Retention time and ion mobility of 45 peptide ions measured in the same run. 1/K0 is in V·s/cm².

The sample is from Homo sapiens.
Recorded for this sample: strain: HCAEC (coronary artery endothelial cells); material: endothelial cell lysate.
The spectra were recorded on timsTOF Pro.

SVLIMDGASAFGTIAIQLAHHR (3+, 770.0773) RT 41.6 min; 1/K0 = 1.067
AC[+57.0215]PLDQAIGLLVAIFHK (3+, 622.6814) RT 47.4 min; 1/K0 = 0.931
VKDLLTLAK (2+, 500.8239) RT 19.0 min; 1/K0 = 0.863
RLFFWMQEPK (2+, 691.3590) RT 31.0 min; 1/K0 = 1.038
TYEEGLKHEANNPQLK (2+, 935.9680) RT 12.0 min; 1/K0 = 1.189
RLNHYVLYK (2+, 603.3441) RT 11.7 min; 1/K0 = 0.955
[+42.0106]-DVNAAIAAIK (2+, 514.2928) RT 23.6 min; 1/K0 = 0.859
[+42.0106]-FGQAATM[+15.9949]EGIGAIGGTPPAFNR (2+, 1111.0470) RT 23.9 min; 1/K0 = 1.262
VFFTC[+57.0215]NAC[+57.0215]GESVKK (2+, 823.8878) RT 16.0 min; 1/K0 = 1.112
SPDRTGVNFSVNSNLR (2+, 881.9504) RT 19.4 min; 1/K0 = 1.125
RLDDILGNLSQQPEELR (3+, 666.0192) RT 20.9 min; 1/K0 = 0.974
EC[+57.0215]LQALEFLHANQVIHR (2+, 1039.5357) RT 30.0 min; 1/K0 = 1.272
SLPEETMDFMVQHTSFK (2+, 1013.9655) RT 34.2 min; 1/K0 = 1.268
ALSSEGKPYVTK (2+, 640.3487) RT 9.7 min; 1/K0 = 1.007
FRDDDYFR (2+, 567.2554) RT 15.3 min; 1/K0 = 0.935
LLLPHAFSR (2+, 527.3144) RT 22.1 min; 1/K0 = 0.905
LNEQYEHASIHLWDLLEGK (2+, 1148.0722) RT 35.7 min; 1/K0 = 1.270
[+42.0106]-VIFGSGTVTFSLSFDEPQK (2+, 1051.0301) RT 38.1 min; 1/K0 = 1.232
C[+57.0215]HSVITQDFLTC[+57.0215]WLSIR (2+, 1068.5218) RT 41.7 min; 1/K0 = 1.228
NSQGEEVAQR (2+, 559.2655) RT 6.9 min; 1/K0 = 0.886
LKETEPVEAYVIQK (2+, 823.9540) RT 19.9 min; 1/K0 = 1.103
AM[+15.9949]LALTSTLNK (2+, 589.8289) RT 14.9 min; 1/K0 = 0.932
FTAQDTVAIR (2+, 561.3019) RT 15.1 min; 1/K0 = 0.912
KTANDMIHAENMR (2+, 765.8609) RT 11.1 min; 1/K0 = 1.040
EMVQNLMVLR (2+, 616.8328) RT 28.4 min; 1/K0 = 0.977
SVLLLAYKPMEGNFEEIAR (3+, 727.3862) RT 34.6 min; 1/K0 = 1.035
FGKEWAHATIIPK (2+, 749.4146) RT 19.7 min; 1/K0 = 1.086
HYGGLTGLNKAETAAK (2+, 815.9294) RT 12.6 min; 1/K0 = 1.179
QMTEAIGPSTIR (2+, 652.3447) RT 18.0 min; 1/K0 = 0.980
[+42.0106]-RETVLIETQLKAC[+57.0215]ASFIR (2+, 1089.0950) RT 36.7 min; 1/K0 = 1.271
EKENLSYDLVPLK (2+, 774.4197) RT 24.7 min; 1/K0 = 1.064
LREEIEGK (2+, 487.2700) RT 8.0 min; 1/K0 = 0.874
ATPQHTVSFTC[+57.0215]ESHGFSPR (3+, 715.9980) RT 16.5 min; 1/K0 = 1.002
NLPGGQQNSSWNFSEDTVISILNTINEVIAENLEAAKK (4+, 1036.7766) RT 47.8 min; 1/K0 = 1.182
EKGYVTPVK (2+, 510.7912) RT 8.8 min; 1/K0 = 0.879
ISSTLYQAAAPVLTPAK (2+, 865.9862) RT 27.9 min; 1/K0 = 1.133
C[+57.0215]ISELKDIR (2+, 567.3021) RT 14.9 min; 1/K0 = 0.944
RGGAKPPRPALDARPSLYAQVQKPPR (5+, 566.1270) RT 15.7 min; 1/K0 = 0.942
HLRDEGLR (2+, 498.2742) RT 7.0 min; 1/K0 = 0.872
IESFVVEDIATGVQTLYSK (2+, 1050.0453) RT 42.6 min; 1/K0 = 1.235
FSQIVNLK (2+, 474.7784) RT 20.0 min; 1/K0 = 0.858
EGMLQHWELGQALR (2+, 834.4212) RT 29.2 min; 1/K0 = 1.107
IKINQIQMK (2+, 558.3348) RT 15.7 min; 1/K0 = 0.935
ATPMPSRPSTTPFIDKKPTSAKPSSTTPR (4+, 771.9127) RT 14.8 min; 1/K0 = 1.038
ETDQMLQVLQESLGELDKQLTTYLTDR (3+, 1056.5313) RT 47.4 min; 1/K0 = 1.115